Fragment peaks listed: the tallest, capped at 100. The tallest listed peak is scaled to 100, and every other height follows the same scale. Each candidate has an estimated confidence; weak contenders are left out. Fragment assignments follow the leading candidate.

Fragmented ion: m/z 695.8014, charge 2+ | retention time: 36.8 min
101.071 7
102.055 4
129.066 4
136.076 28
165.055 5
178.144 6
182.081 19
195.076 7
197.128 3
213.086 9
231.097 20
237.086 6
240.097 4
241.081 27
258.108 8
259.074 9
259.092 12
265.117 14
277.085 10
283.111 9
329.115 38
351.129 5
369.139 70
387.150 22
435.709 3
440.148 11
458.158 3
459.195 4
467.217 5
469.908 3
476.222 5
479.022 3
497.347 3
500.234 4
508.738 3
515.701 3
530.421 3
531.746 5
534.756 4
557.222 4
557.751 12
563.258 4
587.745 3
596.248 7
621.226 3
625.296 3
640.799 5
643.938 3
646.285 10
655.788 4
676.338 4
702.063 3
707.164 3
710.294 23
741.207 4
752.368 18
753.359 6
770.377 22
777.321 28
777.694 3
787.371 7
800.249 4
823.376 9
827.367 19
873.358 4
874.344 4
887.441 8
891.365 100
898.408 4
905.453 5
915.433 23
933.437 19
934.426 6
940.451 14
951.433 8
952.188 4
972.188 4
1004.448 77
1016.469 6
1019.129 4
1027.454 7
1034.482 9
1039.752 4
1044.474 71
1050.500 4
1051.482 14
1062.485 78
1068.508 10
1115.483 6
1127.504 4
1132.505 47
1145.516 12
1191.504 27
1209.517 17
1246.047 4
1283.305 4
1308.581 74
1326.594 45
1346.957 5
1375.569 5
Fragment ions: y6 at 891.365, b8 at 1062.485, y7 at 1004.448, b8-H2O at 1044.474, b3-H2O at 369.139, y8 at 1132.505, y2 at 329.115, Y immonium at 136.076, y5 at 777.321, b2-H2O at 241.081, b9-H2O at 1191.504, b7-H2O at 915.433, b3 at 387.150, b6 at 770.377, a2 at 231.097, y6-CH4SO at 827.367, b7 at 933.437, y1 at 182.081, b6-H2O at 752.368, b9 at 1209.517, y2-CH4SO at 265.117, y7-CH4SO at 940.451, y8-H2O^2 at 557.751, b2 at 259.092, b9-CH4SO at 1145.516, y3-H2O at 440.148, internal EM[+15.9949] at 277.085, y8-CH4SO at 1068.508, internal EM[+15.9949]-H2O at 259.074, a8 at 1034.482, internal EQ at 258.108, internal RYEM[+15.9949] at 596.248, Q immonium at 101.071, y8-NH3 at 1115.483, b8^2 at 531.746, internal EQ-H2O at 240.097, y6-H2O at 873.358, b4 at 500.234, a1 at 102.055, internal NRYE at 563.258, y6-NH3 at 874.344, y4-CH4SO at 557.222, y3 at 458.158, y4 at 621.226
Top hit: EEQLNRYEM[+15.9949]Y, 0.99
Mods: oxidation on M9
Formula: C59H87N15O22S
Monoisotopic mass: 1389.5871 Da
Error: +0.8 ppm
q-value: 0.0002
Taxon: Homo sapiens
Observed mass: 1389.588 Da

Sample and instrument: Sample species: Homo sapiens. Sample conditions: strain: C8166; material: T cell line cells; treatment: HIV-1 IIIB infection; extract: HLA class I-bound peptides (W6/32 immunoprecipitation). Digestion: none; peptides measured without protease treatment. Data acquired on Orbitrap Fusion Lumos.